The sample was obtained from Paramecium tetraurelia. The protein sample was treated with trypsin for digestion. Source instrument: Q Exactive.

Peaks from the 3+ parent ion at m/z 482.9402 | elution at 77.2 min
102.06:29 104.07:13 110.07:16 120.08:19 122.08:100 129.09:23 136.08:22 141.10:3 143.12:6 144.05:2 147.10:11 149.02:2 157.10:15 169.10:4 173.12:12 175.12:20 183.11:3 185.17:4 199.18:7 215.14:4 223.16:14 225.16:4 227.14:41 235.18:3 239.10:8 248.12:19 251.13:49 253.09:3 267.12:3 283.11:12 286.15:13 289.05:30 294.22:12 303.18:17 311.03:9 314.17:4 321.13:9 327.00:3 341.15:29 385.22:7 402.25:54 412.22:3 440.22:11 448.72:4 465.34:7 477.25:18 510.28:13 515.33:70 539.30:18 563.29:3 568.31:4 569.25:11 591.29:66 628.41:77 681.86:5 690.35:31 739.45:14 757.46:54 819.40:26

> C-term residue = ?
Residue: arginine (R).

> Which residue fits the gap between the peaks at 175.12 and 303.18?
A gap of 128.06 fits glutamine (Q), residue mass 128.06.

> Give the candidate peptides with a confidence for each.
{"HLPENVEILVQR": "99%"}

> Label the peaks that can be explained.
* 175.12 = y1
* 303.18 = y2
* 402.25 = y3
* 515.33 = y4
* 628.41 = y5
* 757.46 = y6
* 477.25 = b4
* 591.29 = b5
* 690.35 = b6
* 819.40 = b7
* 286.15 = y2-NH3
* 385.22 = y3-NH3
* 739.45 = y6-H2O
* 223.16 = a2
* 563.29 = a5
* 341.15 = PEN internal
* 569.25 = PENVE internal
* 102.06 = imm(E)
* 110.07 = imm(H)

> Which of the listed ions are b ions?
b4, b5, b6 and b7.